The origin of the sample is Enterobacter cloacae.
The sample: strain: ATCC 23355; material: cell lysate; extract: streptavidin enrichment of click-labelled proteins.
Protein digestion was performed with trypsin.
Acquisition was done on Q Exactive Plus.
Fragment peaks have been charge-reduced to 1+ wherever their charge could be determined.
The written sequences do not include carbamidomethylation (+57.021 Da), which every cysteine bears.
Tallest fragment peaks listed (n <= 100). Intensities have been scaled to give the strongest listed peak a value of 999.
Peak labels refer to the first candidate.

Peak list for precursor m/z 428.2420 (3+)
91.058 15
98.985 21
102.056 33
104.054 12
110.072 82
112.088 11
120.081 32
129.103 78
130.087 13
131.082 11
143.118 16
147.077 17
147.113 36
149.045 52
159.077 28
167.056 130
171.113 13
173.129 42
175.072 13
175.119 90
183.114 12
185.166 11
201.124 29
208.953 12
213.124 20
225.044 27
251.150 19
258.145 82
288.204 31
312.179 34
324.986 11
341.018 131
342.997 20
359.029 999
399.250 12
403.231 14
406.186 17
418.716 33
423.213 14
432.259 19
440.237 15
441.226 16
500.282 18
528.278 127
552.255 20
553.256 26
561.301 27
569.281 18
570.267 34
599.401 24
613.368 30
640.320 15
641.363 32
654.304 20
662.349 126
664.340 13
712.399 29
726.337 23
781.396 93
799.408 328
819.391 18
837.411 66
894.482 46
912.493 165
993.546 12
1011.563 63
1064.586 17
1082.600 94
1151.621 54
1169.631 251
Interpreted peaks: y1 175.119 | y3 432.259 | y4 561.301 | y5 662.349 | y6 799.408 | y7 912.493 | y8 1011.563 | y9 1082.600 | y10 1169.631 | b2 201.124 | y6-H2O 781.396 | y7-H2O 894.482 | y8-H2O 993.546 | y9-H2O 1064.586 | y10-H2O 1151.621 | b2-H2O 183.114 | a2 173.129 | internal SAV 258.145 | imm(E) 102.056 | imm(H) 110.072 | imm(R-NH3) 112.088
First choice: ISAVIHTEKER - near certain
PTMs: none
Elemental formula: C55H95N17O18
Theoretical neutral mass: 1281.7041 Da
Protein match: Exoribonuclease 2 (rnb, A0A7H8UG99)
Precursor neutral mass: 1281.704 Da